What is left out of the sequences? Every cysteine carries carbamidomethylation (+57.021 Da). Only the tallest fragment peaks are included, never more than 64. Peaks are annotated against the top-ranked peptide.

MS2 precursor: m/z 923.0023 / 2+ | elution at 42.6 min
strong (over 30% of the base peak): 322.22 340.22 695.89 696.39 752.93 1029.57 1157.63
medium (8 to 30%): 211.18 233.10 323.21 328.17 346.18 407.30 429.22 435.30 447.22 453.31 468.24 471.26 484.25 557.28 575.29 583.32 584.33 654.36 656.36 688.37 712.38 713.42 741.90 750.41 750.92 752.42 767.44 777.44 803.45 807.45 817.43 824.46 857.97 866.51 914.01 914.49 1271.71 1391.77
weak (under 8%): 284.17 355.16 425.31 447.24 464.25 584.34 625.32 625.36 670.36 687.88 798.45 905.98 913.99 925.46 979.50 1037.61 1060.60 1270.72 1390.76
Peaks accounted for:
284.17 y2 +HK
484.25 y4 +AE
583.32 y5 +V
654.36 y6 +A
767.44 y7 +L
866.51 y8 +V
1029.57 y9 +Y
1157.63 y10 +Q
1270.72 y11 +L
750.41 y13++ +TQ
233.10 b2 +MT
346.18 b3 +I
447.22 b4 +T
575.29 b5 +Q
688.37 b6 +L
979.50 b8 +QY
741.90 y13-NH3++
798.45 y14-NH3++
328.17 b3-H2O
429.22 b4-H2O
557.28 b5-H2O
670.36 b6-H2O
913.99 prec-H2O++
914.49 prec-NH3++
471.26 internal-TQLQ
Likeliest peptide: MTITQLQYVLAVAEHK
Match probability: 0.99
Modifications: none
Molecular formula: C83H137N21O24S
Monoisotopic mass: 1843.9866 Da
Explained intensity: 37%
Cleavages seen: 12 of 15
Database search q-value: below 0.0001
Precursor neutral mass: 1843.990 Da
Residues whose order the peaks leave open: M1-T2, A13-E14, H15-K16

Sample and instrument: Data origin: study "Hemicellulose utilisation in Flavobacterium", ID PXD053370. Species: Flavobacterium sp. F52. Sample conditions: material: whole cells; medium: minimal A medium with glucose. Digestion protease: trypsin. The data come from Orbitrap Fusion.